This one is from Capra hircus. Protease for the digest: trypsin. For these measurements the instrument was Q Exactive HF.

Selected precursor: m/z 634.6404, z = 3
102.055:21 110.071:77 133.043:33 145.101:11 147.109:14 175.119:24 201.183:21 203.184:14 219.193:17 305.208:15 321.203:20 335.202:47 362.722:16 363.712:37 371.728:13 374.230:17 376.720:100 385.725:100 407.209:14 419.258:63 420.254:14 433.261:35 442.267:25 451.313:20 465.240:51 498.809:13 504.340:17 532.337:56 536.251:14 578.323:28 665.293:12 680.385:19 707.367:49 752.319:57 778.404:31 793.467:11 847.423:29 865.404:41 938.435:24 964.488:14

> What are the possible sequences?
(itraq8)-C(cam)LEAC(cam)VISEETMR (99%)

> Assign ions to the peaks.
175.119 y1; 407.209 y3; 536.251 y4; 665.293 y5; 752.319 y6; 865.404 y7; 964.488 y8; 465.240 b1; 578.323 b2; 707.367 b3; 778.404 b4; 938.435 b5; 102.055 immonium E; 133.043 immonium C(cam)

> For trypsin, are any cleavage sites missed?
No, none.

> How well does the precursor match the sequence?
Using the theoretical m/z of 634.6406, one obtains an error of -0.3 ppm.

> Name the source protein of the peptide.
Complement factor H (CFH, A0A452FF76), residues 1170 to 1182; the same sequence is also encoded elsewhere (other genes: 1).

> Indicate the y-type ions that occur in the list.
y1, y3, y4, y5, y6, y7 and y8.